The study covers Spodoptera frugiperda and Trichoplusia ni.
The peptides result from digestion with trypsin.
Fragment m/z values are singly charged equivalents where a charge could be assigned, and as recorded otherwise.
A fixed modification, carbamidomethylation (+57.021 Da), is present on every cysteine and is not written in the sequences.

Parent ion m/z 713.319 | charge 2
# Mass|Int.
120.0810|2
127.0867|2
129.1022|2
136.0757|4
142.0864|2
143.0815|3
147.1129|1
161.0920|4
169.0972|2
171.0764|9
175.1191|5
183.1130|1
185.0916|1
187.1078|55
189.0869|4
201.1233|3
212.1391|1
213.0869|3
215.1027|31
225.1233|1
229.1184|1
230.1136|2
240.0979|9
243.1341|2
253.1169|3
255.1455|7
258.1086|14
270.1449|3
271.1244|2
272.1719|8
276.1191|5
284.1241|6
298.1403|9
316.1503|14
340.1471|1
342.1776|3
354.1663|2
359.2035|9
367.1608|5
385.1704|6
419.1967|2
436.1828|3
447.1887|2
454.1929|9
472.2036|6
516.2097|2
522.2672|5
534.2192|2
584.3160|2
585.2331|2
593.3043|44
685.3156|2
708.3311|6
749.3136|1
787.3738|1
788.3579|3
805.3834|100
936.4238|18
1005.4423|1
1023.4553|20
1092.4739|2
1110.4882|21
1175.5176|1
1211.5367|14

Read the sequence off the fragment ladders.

The precursor ion (m/z 713.319, charge 2+) has a neutral mass of 1424.623 Da.

The y-ion series, read from the C-terminus, with a start of 19.018 (water plus a proton):
y1 175.1191: +156.1013 = R
y2 272.1719: +97.0528 = P
y3 359.2035: +87.0316 = S
y4 522.2672: +163.0637 = Y
y5 593.3043: +71.0371 = A
y6 708.3311: +115.0268 = D
y7 805.3834: +97.0523 = P
y8 936.4238: +131.0404 = M
y9 1023.4553: +87.0315 = S
y10 1110.4882: +87.0329 = S
y11 1211.5367: +101.0485 = T
Remainder from the last y ion to MH+: 214.09 = a gap that may be D + V (this step gives no order)

The b ladder begins at 1.007 (a proton) and is read from the N-terminus:
b2 215.1027: +214.0954 = a gap that may be D + V (this step gives no order)
b3 316.1503: +101.0476 = T

So far the sequence reads [gap 214.0954]TSSMPDAYSPR, with masses in place of the unread parts.

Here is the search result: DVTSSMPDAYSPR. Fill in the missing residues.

- DV: calculated 214.095, observed 214.0954
The peptide's calculated mass is 1424.624 Da.

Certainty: 0.99
Ions assigned: 805.3834 y7 | 187.1078 a2 | 593.3043 y5 | 215.1027 b2 | 1110.4882 y10 | 1023.4553 y9 | 936.4238 y8 | 1211.5367 y11 | 316.1503 b3 | 258.1086 internal-TSS-H2O | 359.2035 y3 | 298.1403 b3-H2O | 171.0764 internal-TS-H2O | 272.1719 y2 | 255.1455 y2-NH3 | 472.2036 b5-H2O | 385.1704 b4-H2O | 708.3311 y6 | 284.1241 internal-PDA | 175.1191 y1 | 276.1191 internal-TSS | 522.2672 y4 | 189.0869 internal-TS | 136.0757 imm(Y) | 161.0920 internal-TS-CO | 213.0869 internal-PD | 201.1233 internal-VT | 788.3579 y7-NH3 | 342.1776 y3-NH3 | 534.2192 internal-PDAYS | 447.1887 internal-PDAY | 1092.4739 y10-H2O | 183.1130 internal-VT-H2O | 185.0916 internal-SP | 1005.4423 y9-H2O | 787.3738 y7-H2O